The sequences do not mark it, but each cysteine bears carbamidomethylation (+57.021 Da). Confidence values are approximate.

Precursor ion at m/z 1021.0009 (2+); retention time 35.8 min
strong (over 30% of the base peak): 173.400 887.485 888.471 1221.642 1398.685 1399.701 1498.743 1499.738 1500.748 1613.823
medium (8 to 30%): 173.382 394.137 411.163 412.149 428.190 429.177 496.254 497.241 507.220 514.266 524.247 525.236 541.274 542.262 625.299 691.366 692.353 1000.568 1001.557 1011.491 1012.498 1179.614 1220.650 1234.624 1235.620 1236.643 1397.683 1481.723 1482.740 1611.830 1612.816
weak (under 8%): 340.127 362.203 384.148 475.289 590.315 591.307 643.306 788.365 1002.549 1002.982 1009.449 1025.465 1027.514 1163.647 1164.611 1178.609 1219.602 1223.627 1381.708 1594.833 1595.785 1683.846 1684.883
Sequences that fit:
1) AGNNAITYGYLPDTDLSQK: likely, 75%
2) something else: long shot, 25%
Ion assignments: b4-NH3 (340.127) | y3 (362.203) | b5-NH3 (411.163) | b5 (428.190) | y4 (475.289) | internal YGYL (497.241) | b6-NH3 (524.247) | b6 (541.274) | y5 (590.315) | b7-NH3 (625.299) | y6 (691.366) | b8-NH3 (788.365) | p-NH3²⁺ (1012.498) | b10 (1025.465) | y11-NH3 (1219.602) | b12 (1235.620) | y12 (1399.701) | y13-H2O (1482.740) | y13 (1500.748) | y14-H2O (1595.785) | y14 (1613.823)

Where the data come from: The sample was prepared from Ferrimicrobium acidiphilum DSM 19497. Experimental condition: run type: fraction series; strain: DSM 19497; material: cells; fraction: basic reverse phase fraction 10. For digestion, trypsin was used. Spectra from Orbitrap Fusion, fragmentation method HCD.